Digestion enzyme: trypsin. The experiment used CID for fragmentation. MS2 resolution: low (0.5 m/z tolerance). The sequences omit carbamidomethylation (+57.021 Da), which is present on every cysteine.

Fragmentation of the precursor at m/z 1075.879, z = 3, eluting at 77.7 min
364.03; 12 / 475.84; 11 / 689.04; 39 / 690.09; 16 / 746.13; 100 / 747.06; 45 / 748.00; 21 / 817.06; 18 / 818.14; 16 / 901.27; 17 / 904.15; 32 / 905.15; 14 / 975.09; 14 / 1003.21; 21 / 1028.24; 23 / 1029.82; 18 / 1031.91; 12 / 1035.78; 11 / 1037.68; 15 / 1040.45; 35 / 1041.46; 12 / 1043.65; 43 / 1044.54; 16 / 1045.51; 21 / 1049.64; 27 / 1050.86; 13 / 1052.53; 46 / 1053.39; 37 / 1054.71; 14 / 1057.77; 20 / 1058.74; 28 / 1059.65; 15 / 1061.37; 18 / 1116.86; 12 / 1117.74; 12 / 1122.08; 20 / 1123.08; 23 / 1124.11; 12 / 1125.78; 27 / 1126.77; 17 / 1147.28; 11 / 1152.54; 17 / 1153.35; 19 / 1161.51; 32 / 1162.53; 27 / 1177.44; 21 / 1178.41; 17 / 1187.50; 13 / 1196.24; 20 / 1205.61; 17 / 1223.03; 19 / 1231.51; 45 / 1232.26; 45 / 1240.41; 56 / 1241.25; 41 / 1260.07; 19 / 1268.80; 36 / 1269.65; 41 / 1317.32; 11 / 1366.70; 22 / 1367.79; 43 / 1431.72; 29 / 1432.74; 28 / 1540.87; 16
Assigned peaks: 364.03 [y3] | 689.04 [y6] | 746.13 [y7] | 817.06 [y8] | 904.15 [y9] | 975.09 [y10] | 901.27 [y17++] | 1003.21 [b18++] | 1052.53 [b19++] | 1125.78 [b20++] | 1161.51 [b21++] | 1240.41 [b23++] | 1269.65 [b24++] | 1431.72 [b27++] | 1177.44 [b11-NH3] | 1043.65 [b19-H2O++] | 1116.86 [b20-H2O++] | 1152.54 [b21-H2O++] | 1231.51 [b23-H2O++] | 1260.07 [b24-H2O++] | 690.09 [y6 13C] | 747.06 [y7 13C] | 905.15 [y9 13C]
Proposed peptide: SVYVGNIHPQVTEPLIQEVFASAGPVEGCK
Estimated probability: 0.45
Also possible: SVYVGNIHPQVTEPLLQEVFASAGPVEGCK (0.45)